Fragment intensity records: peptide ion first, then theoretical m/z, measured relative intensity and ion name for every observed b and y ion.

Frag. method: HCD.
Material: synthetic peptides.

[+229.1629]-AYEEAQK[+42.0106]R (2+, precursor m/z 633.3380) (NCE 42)
    175.119 | 100 y1
    301.207 | 45 b1
    345.224 | 32 y2
    464.271 | 19 b2
    544.320 | 37 y4
    593.313 | 29 b3
    673.363 | 17 y5
    722.356 | 71 b4
    793.393 | 34 b5
    802.405 | 12 y6
    921.452 | 47 b6
    965.469 | 18 y7

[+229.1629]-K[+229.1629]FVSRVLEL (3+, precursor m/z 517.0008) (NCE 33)
    132.102 | 18 y1
    294.218 | 29 b1^2
    367.752 | 18 b2^2
    417.286 | 24 b3^2
    460.802 | 6 b4^2
    473.297 | 100 y4
    709.450 | 6 b8^2
    716.430 | 6 y6
    962.567 | 6 y8

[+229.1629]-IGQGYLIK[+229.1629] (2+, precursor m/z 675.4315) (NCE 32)
    343.254 | 72 b1
    376.276 | 93 y1
    400.276 | 26 b2
    489.360 | 44 y2
    528.334 | 37 b3
    585.356 | 23 b4
    602.444 | 34 y3
    748.419 | 40 b5
    765.507 | 16 y4
    822.529 | 47 y5
    861.503 | 52 b6
    950.587 | 12 y6
    974.587 | 46 b7
    1007.609 | 100 y7

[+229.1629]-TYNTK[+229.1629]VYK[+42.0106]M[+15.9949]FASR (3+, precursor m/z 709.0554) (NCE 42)
    175.119 | 100 y1
    262.151 | 15 y2
    331.218 | 62 b1
    333.188 | 17 y3
    480.257 | 30 y4
    494.281 | 25 b2
    533.818 | 79 b5^2
    583.353 | 69 b6^2
    608.324 | 26 b3
    664.884 | 38 b7^2
    709.372 | 23 b4
    749.937 | 35 b8^2
    1066.630 | 4 b5

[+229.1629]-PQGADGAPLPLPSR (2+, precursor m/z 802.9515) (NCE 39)
    175.119 | 30 y1
    262.151 | 3 y2
    327.223 | 2 b1
    359.204 | 27 y3
    455.282 | 22 b2
    472.288 | 4 y4
    512.303 | 14 b3
    569.341 | 26 y5
    583.340 | 10 b4
    698.367 | 48 b5
    755.389 | 26 b6
    779.477 | 17 y7
    826.426 | 62 b7
    850.515 | 5 y8
    907.536 | 100 y9
    923.478 | 8 b8
    1022.563 | 6 y10
    1036.562 | 28 b9
    1093.600 | 3 y11
    1150.621 | 11 y12
    1246.699 | 5 b11
    1278.680 | 2 y13
    1430.784 | 7 b13